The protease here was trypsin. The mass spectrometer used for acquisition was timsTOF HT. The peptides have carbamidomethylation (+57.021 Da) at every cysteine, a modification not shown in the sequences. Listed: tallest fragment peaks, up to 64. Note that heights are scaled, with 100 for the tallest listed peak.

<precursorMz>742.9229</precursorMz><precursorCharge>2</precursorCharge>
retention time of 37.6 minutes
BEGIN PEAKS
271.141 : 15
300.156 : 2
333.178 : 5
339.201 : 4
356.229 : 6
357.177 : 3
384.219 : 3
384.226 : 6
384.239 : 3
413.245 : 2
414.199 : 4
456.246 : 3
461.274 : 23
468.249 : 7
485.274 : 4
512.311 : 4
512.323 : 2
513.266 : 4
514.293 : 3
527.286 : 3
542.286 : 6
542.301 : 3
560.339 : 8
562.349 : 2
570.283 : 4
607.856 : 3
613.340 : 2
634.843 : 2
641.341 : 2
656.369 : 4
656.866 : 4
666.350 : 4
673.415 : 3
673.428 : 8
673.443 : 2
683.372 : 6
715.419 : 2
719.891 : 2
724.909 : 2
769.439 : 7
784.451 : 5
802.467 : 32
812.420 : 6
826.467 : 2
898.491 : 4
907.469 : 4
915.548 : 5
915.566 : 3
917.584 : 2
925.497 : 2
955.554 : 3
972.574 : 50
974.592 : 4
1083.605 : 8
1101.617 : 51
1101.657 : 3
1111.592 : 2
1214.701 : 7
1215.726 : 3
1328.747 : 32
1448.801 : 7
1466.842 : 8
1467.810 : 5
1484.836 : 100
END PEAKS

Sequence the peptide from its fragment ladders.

The precursor at m/z 742.9229, charge 2+, has a neutral mass of 1483.831 Da.

The y ladder begins at 19.018 (water plus a proton) and is read from the C-terminus:
y? 333.178: +314.160 = tentatively K + W, order unknown
y? 461.274: +128.096 = K
y? 560.339: +99.065 = V
y? 673.428: +113.089 = L/I
y? 802.467: +129.039 = E
y? 915.548: +113.081 = L/I
y? 972.574: +57.026 = G
y? 1101.617: +129.043 = E
y? 1214.701: +113.084 = L/I
y? 1328.747: +114.046 = N
Difference between MH+ and the last y ion: 156.09 = tentatively R, or G + V, order unknown

The b series goes from the N-terminus, and its starting value is a proton (1.007):
b? 271.141: +270.134 = tentatively N + R, order unknown
b? 384.226: +113.085 = L/I
b? 513.266: +129.040 = E
b? 570.283: +57.017 = G
b? 683.372: +113.089 = L/I
b? 812.420: +129.048 = E
b? 925.497: +113.077 = L/I

These singly charged ions give only part of the sequence: <156.09>NLEGLELVK<314.160>. Each L may be isoleucine.

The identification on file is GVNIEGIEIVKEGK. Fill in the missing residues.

156.09 Da is GV, whose residues add up to 156.090.
314.160 Da is EGK, whose residues add up to 314.159.
Peptide mass: 1483.825 Da (calculated).

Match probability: 99%
Ions assigned:
333.18  y3 +EGK
461.27  y4 +K
560.34  y5 +V
673.43  y6 +I
802.47  y7 +E
915.55  y8 +I
972.57  y9 +G
1101.62  y10 +E
1214.70  y11 +I
607.86  y11++
1328.75  y12 +N
271.14  b3 +GVN
384.23  b4 +I
513.27  b5 +E
570.28  b6 +G
683.37  b7 +I
812.42  b8 +E
925.50  b9 +I
784.45  y7-H2O
955.55  y9-NH3
1083.61  y10-H2O
542.30  y10-H2O++
656.37  y12-NH3++
666.35  b7-NH3
356.23  a4
485.27  a5
1484.84  precursor
300.16  int. IEG
357.18  int. NIE
414.20  int. NIEG
456.25  int. VNIE
656.87  y12-NH3++ 13C